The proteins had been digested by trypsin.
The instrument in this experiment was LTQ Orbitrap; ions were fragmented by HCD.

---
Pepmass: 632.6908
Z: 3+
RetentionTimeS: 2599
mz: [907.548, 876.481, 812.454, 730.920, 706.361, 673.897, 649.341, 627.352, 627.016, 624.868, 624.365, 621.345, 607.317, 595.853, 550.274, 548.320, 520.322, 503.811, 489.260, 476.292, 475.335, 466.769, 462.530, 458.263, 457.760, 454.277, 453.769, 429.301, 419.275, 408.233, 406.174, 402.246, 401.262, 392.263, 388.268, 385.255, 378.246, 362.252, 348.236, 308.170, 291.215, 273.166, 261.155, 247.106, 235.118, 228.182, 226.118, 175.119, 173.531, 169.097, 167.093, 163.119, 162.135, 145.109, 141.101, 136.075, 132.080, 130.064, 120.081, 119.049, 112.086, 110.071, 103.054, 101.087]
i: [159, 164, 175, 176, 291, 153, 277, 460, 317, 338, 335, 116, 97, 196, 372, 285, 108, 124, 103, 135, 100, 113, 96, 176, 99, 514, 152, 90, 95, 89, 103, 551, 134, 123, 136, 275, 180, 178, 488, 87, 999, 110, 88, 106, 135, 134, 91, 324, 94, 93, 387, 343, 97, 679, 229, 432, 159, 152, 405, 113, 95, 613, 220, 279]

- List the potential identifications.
  1. [+144.1021]-QYNVGPSVSK[+144.1021]YPLR (prob. 0.99)

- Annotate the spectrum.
  Imm-R-NH3 at 112.09, Imm-Y at 136.08, intact tag at 145.11, y1+ at 175.12, b1+ at 273.17, y3+ at 385.26, y5-NH3++ at 402.25, a2+ at 408.23, y6++ at 454.28, y7++ at 503.81, y4+ at 548.32, b3+ at 550.27, y9++ at 595.85, a4+ at 621.35, y10++ at 624.37, y10++ 13C at 624.87, p-NH3+++ at 627.02, p-NH3+++ 13C at 627.35, b4+ at 649.34, y11++ at 673.90, b5+ at 706.36, y12++ at 730.92, y13++ at 812.45, y6+ at 907.55